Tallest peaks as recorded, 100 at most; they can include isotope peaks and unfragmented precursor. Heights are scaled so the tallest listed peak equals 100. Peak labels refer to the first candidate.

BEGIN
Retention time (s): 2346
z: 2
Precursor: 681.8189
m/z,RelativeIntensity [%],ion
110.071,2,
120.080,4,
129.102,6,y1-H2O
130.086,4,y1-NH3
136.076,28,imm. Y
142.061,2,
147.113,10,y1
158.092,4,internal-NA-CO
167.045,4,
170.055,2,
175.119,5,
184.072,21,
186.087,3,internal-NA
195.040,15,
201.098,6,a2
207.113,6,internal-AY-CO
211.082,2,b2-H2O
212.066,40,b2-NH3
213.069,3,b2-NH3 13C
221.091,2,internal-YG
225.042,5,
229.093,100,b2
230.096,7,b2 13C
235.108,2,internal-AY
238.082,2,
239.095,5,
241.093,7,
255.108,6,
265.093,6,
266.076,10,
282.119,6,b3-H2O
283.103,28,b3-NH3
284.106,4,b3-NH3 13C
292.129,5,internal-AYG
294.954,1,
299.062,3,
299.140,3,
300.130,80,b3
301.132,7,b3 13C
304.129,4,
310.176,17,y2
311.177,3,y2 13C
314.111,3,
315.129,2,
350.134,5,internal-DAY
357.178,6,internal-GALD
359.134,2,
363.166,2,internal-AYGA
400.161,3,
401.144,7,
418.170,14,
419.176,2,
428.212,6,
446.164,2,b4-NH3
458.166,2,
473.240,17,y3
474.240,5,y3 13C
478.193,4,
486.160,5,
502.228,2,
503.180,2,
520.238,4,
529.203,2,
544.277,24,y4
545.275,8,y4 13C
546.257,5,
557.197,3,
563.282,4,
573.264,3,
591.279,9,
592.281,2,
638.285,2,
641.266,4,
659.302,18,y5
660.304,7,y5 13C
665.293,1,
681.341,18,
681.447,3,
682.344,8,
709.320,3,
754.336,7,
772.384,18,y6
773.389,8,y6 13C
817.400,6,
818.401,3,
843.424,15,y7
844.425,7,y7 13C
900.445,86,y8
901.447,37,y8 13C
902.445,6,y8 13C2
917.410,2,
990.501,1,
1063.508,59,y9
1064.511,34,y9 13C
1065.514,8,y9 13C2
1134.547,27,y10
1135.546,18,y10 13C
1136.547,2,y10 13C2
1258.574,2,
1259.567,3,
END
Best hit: NNAYGALDAYYK
Match confidence: 99%
Modifications: none | Elemental formula: C62H87N15O20 | Monoisotopic mass: 1361.6252 Da | Intensity explained: 76% | Bond coverage: 10 of 11 | From protein: RNA-binding protein 4 (RBM4, Q9BWF3) | Taxon: Homo sapiens | Order not fixed by the main ion series: none

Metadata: The sample derives from Homo sapiens. The fragments were produced by HCD.